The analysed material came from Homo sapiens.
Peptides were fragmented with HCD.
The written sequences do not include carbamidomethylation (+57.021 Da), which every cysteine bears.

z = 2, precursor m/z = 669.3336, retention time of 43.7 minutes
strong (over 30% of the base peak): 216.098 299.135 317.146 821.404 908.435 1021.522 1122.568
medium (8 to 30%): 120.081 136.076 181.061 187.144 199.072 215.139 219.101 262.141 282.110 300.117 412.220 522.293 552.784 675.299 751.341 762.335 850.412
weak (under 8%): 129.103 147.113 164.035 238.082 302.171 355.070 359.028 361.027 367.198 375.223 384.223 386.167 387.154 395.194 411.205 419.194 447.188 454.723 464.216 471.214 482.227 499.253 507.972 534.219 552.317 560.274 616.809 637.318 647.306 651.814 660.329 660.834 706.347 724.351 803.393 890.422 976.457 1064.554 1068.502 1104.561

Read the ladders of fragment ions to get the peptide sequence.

In neutral form, the 2+ precursor at m/z 669.3336 has a mass of 1336.653 Da.

y series, C-terminal end first, starting from the mass of water plus a proton (19.018):
y1 147.113: +128.095 = K
y2 262.141: +115.028 = D
y3 375.223: +113.082 = L/I
y4 522.293: +147.070 = F
y5 637.318: +115.025 = D
y6 724.351: +87.033 = S
y7 821.404: +97.053 = P
y8 908.435: +87.031 = S
y9 1021.522: +113.087 = L/I
y10 1122.568: +101.046 = T
Delta (MH+ - last y): 215.09 = tentatively N + T, or Q + S, order unknown

b series, N-terminal residue first, counted from a proton (1.007):
b2 216.098: +215.091 = tentatively N + T, or Q + S, order unknown
b3 317.146: +101.048 = T

The steps fix <gap 215.091>TLSPSDFLDK, where a mass stands for residues that they leave open. L = Leu or Ile.

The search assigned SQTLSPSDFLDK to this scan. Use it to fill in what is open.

215.091: SQ, 215.091 by calculation
Peptide mass: 1336.651 Da (calculated).

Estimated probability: 0.99
Assignments: 821.40 is y7 | 908.44 is y8 | 216.10 is b2 | 1122.57 is y10 | 1021.52 is y9 | 299.14 is b3-H2O | 317.15 is b3 | 300.12 is b3-NH3 | 522.29 is y4 | 199.07 is b2-NH3 | 412.22 is b4-H2O | 675.30 is int(PSDFLD) | 262.14 is y2 | 187.14 is int(TL-CO) | 120.08 is F immonium | 215.14 is int(TL) | 552.78 is y10-H2O++ | 375.22 is y3 | 637.32 is y5 | 499.25 is b5-H2O | 129.10 is y1-H2O | 147.11 is y1 | 447.19 is int(PSDF) | 660.83 is precursor-H2O++ iso1 | 1104.56 is y10-H2O | 660.33 is precursor-H2O++ | 803.39 is y7-H2O | 706.35 is y6-H2O | 724.35 is y6 | 411.21 is y7++ | 387.15 is int(SPSD) | 560.27 is int(PSDFL) | 890.42 is y8-H2O | 616.81 is y11-H2O++ | 454.72 is y8++ | 302.17 is int(TLS)